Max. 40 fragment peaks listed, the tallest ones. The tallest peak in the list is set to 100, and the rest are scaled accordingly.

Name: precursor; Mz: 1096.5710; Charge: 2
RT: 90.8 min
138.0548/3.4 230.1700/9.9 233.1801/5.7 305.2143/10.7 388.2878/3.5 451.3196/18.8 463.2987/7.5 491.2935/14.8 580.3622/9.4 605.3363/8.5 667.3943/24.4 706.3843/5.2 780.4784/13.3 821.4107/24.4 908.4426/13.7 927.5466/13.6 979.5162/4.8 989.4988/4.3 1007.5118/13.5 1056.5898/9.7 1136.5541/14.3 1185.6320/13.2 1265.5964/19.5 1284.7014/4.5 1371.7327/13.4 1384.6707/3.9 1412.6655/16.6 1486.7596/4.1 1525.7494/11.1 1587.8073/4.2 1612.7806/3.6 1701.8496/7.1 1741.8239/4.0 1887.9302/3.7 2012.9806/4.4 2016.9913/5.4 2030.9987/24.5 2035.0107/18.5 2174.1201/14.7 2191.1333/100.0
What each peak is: 305.21 intact tag, 451.32 y_1+, 463.30 a_1+, 491.29 b_1+, 580.36 y_2+, 605.34 b_2+, 667.39 y_3+, 706.38 b_3+, 780.48 y_4+, 821.41 b_4+, 908.44 b_5+, 927.55 y_5+, 979.52 a_6+, 989.50 b_6-H2O+, 1007.51 b_6+, 1056.59 y_6+, 1136.55 b_7+, 1185.63 y_7+, 1265.60 b_8+, 1284.70 y_8+, 1371.73 y_9+, 1384.67 a_9+, 1412.67 b_9+, 1486.76 y_10+, 1525.75 b_10+, 1587.81 y_11+, 1612.78 b_11+, 1701.85 y_12+, 1741.82 b_12+
Hits:
* [TMTpro]-WNTDSVEEFLSEK[TMTpro] - 0.99
Modified residues: a TMTpro tag on the N-terminus and a TMTpro tag on K13
Formula: C86[13C]14H152N18[15N]4O32
Monoisotopic mass: 2191.1294 Da
Error: -0.9 ppm
Intensity explained: 62%
Neutral mass: 2191.127 Da
Order not fixed by the main ion series: none

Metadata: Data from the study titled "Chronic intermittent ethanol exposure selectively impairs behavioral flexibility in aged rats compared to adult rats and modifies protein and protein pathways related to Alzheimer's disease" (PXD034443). In terms of species, the sample is from Rattus norvegicus. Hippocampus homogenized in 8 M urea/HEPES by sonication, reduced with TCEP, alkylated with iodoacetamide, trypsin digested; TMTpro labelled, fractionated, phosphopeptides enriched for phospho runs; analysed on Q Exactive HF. Recorded for this sample: material: hippocampus; time: aged (70 weeks old at start); tmt mix: ethanol gavage and water gavage rats; fraction: 23. Peptides were generated by digestion with trypsin. Run on Q Exactive HF.